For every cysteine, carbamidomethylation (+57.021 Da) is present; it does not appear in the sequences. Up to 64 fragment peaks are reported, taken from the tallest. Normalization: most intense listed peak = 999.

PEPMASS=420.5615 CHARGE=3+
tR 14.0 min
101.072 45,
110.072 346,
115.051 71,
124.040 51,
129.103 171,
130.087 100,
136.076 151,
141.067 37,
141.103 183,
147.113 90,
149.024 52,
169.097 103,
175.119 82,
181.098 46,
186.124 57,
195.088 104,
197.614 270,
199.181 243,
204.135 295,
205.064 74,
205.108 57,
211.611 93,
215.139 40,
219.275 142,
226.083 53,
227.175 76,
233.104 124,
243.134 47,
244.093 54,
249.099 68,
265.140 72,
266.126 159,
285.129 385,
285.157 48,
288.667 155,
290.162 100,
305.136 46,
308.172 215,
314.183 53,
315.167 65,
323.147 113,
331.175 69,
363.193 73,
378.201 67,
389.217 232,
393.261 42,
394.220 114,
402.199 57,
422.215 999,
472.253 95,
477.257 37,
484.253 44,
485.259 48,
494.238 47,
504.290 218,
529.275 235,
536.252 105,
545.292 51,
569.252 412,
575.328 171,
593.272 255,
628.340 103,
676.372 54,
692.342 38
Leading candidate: IIENNTASK(gg)R
Match probability: 0.90
Chemical formula: C51H90N18O19
Calculated monoisotopic mass: 1258.6630 Da
Precursor mass error: -0.2 ppm
Explained intensity: 10%
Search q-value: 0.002
Protein match: Probable ATP-dependent RNA helicase DDX60 (DDX60, Q8IY21)
Protein's organism: Homo sapiens
Precursor neutral mass: 1258.663 Da
Order not shown by the fragments: E3-N5, S8-K9
Fragment assignments: {"175.119": "y1", "199.181": "a2", "227.175": "b2", "504.290": "y3", "575.328": "y4", "676.372": "y5"}

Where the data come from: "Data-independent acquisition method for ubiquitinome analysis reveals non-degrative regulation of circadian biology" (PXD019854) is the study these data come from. Sample from Homo sapiens. Lysis in SDC buffer, reduction/alkylation, trypsin/LysC digestion; basic reversed-phase fractionation into 96 fractions concatenated into pools; K-ε-GG antibody diGly enrichment; nanoLC (50 cm C18) on Q Exactive HF-X, DDA Top12 HCD for library. The sample: strain: U2OS; material: cells; treatment: MG132 (proteasome inhibitor); dose: 10 µM; time: 4 h; medium: DMEM with 10% fetal bovine serum; extract: diGly (K-ε-GG) antibody enrichment; fraction: pool P1. The peptides result from digestion with trypsin. The peptide ions were fragmented by HCD.